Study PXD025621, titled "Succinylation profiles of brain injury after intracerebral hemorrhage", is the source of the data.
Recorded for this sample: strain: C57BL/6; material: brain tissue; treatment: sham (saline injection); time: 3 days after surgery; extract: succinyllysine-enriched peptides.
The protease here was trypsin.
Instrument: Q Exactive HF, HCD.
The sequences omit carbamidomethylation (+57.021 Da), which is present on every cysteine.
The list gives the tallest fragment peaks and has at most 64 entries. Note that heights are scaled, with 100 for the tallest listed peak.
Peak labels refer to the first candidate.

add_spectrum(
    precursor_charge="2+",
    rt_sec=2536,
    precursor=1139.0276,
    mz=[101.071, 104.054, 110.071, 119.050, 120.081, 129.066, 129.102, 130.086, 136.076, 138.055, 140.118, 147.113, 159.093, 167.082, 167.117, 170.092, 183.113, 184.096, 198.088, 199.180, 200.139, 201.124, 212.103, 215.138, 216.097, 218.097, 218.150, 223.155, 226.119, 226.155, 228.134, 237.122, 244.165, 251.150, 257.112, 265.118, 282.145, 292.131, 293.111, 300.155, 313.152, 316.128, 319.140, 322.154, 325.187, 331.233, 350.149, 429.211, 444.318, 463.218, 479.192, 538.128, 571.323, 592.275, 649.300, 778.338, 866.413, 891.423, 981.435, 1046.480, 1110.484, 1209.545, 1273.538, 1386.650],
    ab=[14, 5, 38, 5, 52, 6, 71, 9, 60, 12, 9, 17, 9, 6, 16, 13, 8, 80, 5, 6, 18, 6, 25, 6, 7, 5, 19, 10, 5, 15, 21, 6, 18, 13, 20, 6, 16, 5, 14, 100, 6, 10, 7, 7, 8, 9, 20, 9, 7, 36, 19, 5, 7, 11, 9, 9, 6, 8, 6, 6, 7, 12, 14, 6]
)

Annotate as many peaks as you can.
147.113 = y1, 218.150 = y2, 331.233 = y3, 444.318 = y4, 866.413 = y7, 981.435 = y8, 1110.484 = y9, 1273.538 = y10, 300.155 = b2, 463.218 = b3, 649.300 = b4, 778.338 = b5, 891.423 = b6, 129.102 = y1-H2O, 130.086 = y1-NH3, 200.139 = y2-H2O, 201.124 = y2-NH3, 1046.480 = y9-CH4SO, 1209.545 = y10-CH4SO, 282.145 = b2-H2O, 429.211 = internal-WEL, 479.192 = internal-YWE, 538.128 = internal-DCM(+15.99)D, 592.275 = internal-YWEL, 104.054 = immonium M, 136.076 = immonium Y, 159.093 = immonium W

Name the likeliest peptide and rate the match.
#1 AK(+100.02)YWELIYEDCM(+15.99)DLIAK (prob. 99%)